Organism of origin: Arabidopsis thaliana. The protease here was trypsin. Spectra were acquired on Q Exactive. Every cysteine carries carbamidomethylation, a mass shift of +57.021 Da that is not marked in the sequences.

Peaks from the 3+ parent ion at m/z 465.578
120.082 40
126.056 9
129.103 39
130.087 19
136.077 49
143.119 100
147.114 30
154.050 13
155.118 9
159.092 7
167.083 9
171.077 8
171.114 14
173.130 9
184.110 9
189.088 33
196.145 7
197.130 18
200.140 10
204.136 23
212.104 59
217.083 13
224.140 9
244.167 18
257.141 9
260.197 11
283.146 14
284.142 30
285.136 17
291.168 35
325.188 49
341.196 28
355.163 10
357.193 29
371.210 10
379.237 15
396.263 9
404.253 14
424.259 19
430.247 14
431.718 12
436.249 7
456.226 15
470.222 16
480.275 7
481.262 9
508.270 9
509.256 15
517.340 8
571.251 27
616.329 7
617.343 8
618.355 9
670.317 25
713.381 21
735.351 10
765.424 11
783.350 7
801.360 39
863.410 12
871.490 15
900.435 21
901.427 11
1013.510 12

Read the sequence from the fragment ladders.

For precursor m/z 465.578 and charge 3+: neutral mass 1393.712 Da.

y ladder, starting at 19.018 for water plus a proton, read from the C-terminus:
y1 147.114: +128.096 = K
y2 204.136: +57.022 = G
y3 341.196: +137.060 = H
y4 456.226: +115.030 = D
y5 571.251: +115.025 = D
y6 670.317: +99.066 = V
y7 801.360: +131.043 = M
y8 900.435: +99.075 = V
y9 1013.510: +113.075 = L/I
Remainder from the last y ion to MH+: 381.21 = an unread stretch

Sequence with mass gaps: [381.21 Da]LVMVDDHGK. L is written for L/I.

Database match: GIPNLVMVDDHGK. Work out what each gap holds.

381.21 = GIPN (calculated 381.201)
Peptide mass: 1393.702 Da (calculated).

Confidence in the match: secure
Interpreted peaks: 147.114 (y1 +K); 204.136 (y2 +G); 341.196 (y3 +H); 456.226 (y4 +D); 571.251 (y5 +D); 670.317 (y6 +V); 801.360 (y7 +M); 900.435 (y8 +V); 1013.510 (y9 +L); 171.114 (b2 +GI); 129.103 (y1-H2O); 130.087 (y1-NH3); 783.350 (y7-H2O); 143.119 (a2); 325.188 (internal-IPN); 424.259 (internal-PNLV)